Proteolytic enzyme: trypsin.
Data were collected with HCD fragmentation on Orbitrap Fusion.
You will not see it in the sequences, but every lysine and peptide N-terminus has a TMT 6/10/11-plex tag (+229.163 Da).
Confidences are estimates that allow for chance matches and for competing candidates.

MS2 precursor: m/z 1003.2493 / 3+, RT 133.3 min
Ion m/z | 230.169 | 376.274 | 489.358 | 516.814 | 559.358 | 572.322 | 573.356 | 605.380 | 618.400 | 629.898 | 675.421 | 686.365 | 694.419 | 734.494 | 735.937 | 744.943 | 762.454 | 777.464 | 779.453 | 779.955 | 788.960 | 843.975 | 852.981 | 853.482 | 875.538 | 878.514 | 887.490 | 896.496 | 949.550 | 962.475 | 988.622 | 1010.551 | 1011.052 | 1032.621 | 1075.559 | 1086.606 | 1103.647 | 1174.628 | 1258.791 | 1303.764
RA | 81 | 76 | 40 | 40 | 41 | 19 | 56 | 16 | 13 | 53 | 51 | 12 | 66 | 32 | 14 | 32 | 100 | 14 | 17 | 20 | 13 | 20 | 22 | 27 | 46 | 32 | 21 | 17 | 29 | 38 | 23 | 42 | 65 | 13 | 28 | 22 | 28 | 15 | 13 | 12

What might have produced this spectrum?
FKPSNLLETSESLDLLSGEIK - 90%

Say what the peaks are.
376.274 y1 | 489.358 y2 | 618.400 y3 | 675.421 y4 | 762.454 y5 | 875.538 y6 | 988.622 y7 | 1103.647 y8 | 1303.764 y10 | 734.494 b2 | 1032.621 b5 | 516.814 b5 2+ | 573.356 b6 2+ | 1258.791 b7 | 629.898 b7 2+ | 694.419 b8 2+ | 744.943 b9 2+ | 852.981 b11 2+ | 896.496 b12 2+ | 1010.551 b14 2+ | 735.937 b9-H2O 2+ | 779.453 b10-H2O 2+ | 843.975 b11-H2O 2+ | 887.490 b12-H2O 2+ | 230.169 whole tag | 779.955 b10-H2O 2+ M+1 | 853.482 b11 2+ M+1 | 1011.052 b14 2+ M+1

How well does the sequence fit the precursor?
Theoretical m/z 1003.2439; mass error +5.4 ppm.

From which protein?
LD30122p (Vap33, Q9W4N8), residues 181 to 201.